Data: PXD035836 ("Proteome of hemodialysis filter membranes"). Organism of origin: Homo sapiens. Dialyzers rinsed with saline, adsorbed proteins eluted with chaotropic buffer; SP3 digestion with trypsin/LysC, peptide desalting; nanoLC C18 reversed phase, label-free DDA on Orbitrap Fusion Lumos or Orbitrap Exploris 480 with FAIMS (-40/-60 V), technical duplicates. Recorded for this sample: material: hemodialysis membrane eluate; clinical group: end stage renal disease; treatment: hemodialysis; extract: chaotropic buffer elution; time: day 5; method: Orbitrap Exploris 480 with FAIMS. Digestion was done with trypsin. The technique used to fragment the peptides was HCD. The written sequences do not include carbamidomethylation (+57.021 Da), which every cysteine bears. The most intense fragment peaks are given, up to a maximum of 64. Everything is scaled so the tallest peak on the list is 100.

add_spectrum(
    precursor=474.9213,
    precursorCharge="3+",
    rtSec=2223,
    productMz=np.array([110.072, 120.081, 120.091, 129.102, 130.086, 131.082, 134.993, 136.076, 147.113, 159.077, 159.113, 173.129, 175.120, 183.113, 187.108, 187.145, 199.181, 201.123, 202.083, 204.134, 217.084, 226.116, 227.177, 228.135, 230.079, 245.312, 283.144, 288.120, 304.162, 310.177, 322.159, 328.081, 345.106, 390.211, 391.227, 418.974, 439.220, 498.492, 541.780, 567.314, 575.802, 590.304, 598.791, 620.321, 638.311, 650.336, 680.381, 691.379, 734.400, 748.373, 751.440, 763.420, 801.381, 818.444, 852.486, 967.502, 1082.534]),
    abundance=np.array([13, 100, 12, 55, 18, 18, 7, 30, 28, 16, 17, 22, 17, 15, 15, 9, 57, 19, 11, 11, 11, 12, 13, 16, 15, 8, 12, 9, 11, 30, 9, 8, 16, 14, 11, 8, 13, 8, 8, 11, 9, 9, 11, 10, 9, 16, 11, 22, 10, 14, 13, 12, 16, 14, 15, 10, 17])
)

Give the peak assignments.
147.113 = y1 +K; 310.177 = y2 +Y; 439.220 = y3 +E; 567.314 = y4 +K; 751.440 = y6 +AL; 852.486 = y7 +T; 967.502 = y8 +D; 1082.534 = y9 +D; 541.780 = y9 2+; 598.791 = y10 2+ +N; 227.177 = b2 +IL; 129.102 = y1-H2O; 130.086 = y1-NH3; 734.400 = y6-NH3; 199.181 = a2; 288.120 = DTA internal; 345.106 = NDD internal; 136.076 = imm(Y)

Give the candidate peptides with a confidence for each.
ILNDDTALKEYK
Certainty: 99%

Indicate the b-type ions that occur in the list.
b2.

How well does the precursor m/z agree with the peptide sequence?
Calc. m/z 474.9207, error +1.3 ppm.

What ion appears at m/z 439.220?
m/z 439.220 = y3; the last 3 residues (EYK), charge 1+.

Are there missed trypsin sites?
The enzyme failed to cut after K9, giving a count of 1.